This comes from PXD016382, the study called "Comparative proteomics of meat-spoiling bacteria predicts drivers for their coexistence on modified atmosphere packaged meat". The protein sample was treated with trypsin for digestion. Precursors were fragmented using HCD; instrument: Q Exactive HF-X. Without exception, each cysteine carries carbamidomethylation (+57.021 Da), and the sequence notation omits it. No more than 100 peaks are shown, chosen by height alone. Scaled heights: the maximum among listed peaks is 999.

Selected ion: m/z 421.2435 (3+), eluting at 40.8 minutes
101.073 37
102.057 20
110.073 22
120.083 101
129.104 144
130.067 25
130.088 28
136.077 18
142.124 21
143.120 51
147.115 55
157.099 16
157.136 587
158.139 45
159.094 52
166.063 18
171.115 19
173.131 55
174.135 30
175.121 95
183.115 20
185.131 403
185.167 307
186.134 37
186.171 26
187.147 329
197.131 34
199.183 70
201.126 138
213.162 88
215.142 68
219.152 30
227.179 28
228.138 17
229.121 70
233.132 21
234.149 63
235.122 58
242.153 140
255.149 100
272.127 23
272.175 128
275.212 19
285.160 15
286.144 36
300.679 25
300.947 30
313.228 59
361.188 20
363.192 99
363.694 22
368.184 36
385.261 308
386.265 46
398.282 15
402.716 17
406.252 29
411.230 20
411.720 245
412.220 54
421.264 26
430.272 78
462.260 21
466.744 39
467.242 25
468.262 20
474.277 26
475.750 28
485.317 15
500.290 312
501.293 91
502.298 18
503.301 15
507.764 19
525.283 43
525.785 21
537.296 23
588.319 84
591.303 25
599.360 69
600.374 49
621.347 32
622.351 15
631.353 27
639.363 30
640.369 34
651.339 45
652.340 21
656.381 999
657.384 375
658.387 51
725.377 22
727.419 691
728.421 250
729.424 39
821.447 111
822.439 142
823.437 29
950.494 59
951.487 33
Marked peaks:
- y1, 147.115
- y2, 275.212
- y3, 406.252
- y4, 537.296
- y5, 651.339
- y7, 821.447
- y7^2, 411.230
- y8, 950.494
- y8^2, 475.750
- y9^2, 525.283
- b2, 213.162
- y1-H2O, 129.104
- y1-NH3, 130.088
- y7-NH3^2, 402.716
- y8-H2O^2, 466.744
- a2, 185.167
- imm(E), 102.057
- a2 M+1, 186.171
- y8-H2O^2 M+1, 467.242
- y9^2 M+1, 525.785
- y5 M+1, 652.340
Best match: VIVEGINMMKK (prob. 90%)
Modifications: none
Calculated monoisotopic mass: 1260.6934 Da
Error: +12.1 ppm
Backbone bonds with an ion: 8 of 10
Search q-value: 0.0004
Residues whose order the peaks leave open: V1-I2, G5-I6
Apparently also in the isolation window: IAGVDIPR/2 at m/z 420.76, with y1 175.121, b2 185.131, b3 242.153, y2 272.175, y3 385.261, y4 500.290, y5 599.360, y6 656.381, y7 727.419